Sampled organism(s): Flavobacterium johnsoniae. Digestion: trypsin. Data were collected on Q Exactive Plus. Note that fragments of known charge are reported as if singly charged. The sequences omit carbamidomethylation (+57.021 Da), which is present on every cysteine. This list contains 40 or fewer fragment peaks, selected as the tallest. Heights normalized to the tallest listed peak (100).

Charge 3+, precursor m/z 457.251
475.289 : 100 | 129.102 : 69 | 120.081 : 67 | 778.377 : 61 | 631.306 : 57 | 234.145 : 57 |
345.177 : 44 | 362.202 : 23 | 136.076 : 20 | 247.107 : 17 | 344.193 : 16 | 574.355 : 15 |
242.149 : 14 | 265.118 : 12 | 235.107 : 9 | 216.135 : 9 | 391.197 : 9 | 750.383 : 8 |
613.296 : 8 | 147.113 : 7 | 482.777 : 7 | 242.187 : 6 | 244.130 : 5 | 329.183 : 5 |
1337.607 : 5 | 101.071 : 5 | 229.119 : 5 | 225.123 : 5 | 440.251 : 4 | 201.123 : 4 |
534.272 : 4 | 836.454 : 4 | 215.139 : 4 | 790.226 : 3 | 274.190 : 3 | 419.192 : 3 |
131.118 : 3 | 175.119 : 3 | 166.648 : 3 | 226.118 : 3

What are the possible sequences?
EYLKDFVLQSK
Estimated probability: 99%

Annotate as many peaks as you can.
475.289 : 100 y4 | 129.102 : 69 y1-H2O | 120.081 : 67 Imm-F | 778.377 : 61 b6-H2O | 631.306 : 57 b5-H2O | 234.145 : 57 y2 |
345.177 : 44 y3-NH3 | 362.202 : 23 y3 | 136.076 : 20 Imm-Y | 247.107 : 17 unknown | 344.193 : 16 y3-H2O | 574.355 : 15 y5 |
242.149 : 14 int. LQ | 265.118 : 12 a2 | 235.107 : 9 unknown | 216.135 : 9 y2-H2O | 391.197 : 9 int. KDF | 750.383 : 8 unknown |
613.296 : 8 unknown | 147.113 : 7 y1 | 482.777 : 7 y8++ | 242.187 : 6 int. LK | 244.130 : 5 int. KD | 329.183 : 5 int. LQS |
1337.607 : 5 unknown | 101.071 : 5 Imm-Q | 229.119 : 5 unknown | 225.123 : 5 unknown | 440.251 : 4 unknown | 201.123 : 4 unknown |
534.272 : 4 unknown | 836.454 : 4 y7 | 215.139 : 4 unknown | 790.226 : 3 unknown | 274.190 : 3 unknown | 419.192 : 3 unknown |
131.118 : 3 unknown | 175.119 : 3 unknown | 166.648 : 3 unknown | 226.118 : 3 unknown

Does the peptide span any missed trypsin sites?
Total missed: 1 (after K4).